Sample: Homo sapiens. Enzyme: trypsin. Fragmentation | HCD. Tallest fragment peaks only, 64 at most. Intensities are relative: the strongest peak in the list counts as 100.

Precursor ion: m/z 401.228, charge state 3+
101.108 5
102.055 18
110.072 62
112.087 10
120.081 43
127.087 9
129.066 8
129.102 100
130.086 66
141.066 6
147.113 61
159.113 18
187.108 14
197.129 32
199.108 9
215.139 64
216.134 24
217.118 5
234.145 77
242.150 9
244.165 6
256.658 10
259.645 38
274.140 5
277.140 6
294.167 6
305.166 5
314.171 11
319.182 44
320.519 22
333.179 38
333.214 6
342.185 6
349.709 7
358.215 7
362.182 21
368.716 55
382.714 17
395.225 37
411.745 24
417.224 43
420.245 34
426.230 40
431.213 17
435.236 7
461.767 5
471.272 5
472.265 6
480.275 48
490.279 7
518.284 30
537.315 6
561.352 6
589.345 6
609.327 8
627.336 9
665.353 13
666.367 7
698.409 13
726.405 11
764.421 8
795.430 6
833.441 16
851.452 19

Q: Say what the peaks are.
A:
* 147.113 = y1
* 234.145 = y2
* 333.214 = y3
* 420.245 = y4
* 411.745 = y7++
* 480.275 = y8++
* 320.519 = y8+++
* 358.215 = y9+++
* 342.185 = b5++
* 435.236 = b7++
* 129.102 = y1-H2O
* 130.086 = y1-NH3
* 216.134 = y2-H2O
* 217.118 = y2-NH3
* 471.272 = y8-H2O++
* 362.182 = b3-H2O
* 518.284 = b4-H2O
* 259.645 = b4-H2O++
* 665.353 = b5-H2O
* 333.179 = b5-H2O++
* 764.421 = b6-H2O
* 382.714 = b6-H2O++
* 851.452 = b7-H2O
* 426.230 = b7-H2O++
* 102.055 = a1
* 215.139 = a2
* 395.225 = precursor-H2O+++
* 159.113 = internal-VS-CO
* 187.108 = internal-VS
* 274.140 = internal-SVS
* 294.167 = internal-HR
* 490.279 = internal-RFVS
* 101.108 = immonium K
* 110.072 = immonium H
* 112.087 = immonium R-NH3
* 120.081 = immonium F

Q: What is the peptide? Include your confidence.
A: ELHRFVSVSK [99%]